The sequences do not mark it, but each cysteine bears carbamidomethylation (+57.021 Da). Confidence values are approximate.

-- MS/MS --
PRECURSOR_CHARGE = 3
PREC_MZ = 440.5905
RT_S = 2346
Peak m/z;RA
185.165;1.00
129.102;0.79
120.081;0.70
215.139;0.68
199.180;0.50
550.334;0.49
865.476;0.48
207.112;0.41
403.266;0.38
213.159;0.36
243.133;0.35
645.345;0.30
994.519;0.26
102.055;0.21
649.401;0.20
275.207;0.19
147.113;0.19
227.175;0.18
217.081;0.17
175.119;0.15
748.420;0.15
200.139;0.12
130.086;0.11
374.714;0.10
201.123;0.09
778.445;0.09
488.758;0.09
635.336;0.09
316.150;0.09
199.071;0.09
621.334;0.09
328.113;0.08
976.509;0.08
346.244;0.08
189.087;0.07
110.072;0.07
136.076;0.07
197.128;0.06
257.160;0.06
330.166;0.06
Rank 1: VLLESEVFGAKK
How sure: 0.99
Modifications: none
Calculated monoisotopic mass: 1318.7497 Da
Error: +0.0 ppm
Matched intensity: 83%
Cleavages seen: 10 of 11
Protein: ATP synthase subunit b, chloroplastic (atpF, A0T0E9)
Residues: 102-113
Taxon: Phaeodactylum tricornutum
Order not shown by the fragments: V1-L2
Fragment assignments: 147.113 [y1+]; 275.207 [y2+]; 346.244 [y3+]; 403.266 [y4+]; 550.334 [y5+]; 649.401 [y6+]; 778.445 [y7+]; 865.476 [y8+]; 994.519 [y9+]; 213.159 [b2+]; 129.102 [y1-H2O+]; 130.086 [y1-NH3+]; 976.509 [y9-H2O+]; 488.758 [y9-H2O++]; 185.165 [a2+]; 189.087 [internal ES-CO]; 199.071 [internal ES-H2O]; 199.180 [internal LL-CO]; 200.139 [internal AK]; 215.139 [internal LE-CO]; 217.081 [internal ES]; 227.175 [internal LL]; 243.133 [internal LE]; 257.160 [internal GAK]; 316.150 [internal SEV]; 330.166 [internal LES]; 102.055 [imm(E)]; 120.081 [imm(F)]

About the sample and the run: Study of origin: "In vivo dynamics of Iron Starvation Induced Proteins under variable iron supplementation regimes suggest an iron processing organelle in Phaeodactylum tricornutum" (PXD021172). Sample from Phaeodactylum tricornutum. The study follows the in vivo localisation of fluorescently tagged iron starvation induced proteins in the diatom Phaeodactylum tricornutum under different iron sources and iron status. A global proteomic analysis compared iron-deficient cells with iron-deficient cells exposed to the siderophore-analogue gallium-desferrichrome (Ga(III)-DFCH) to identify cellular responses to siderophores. The sample: material: cells. Digest: trypsin. Spectra from Q Exactive Plus.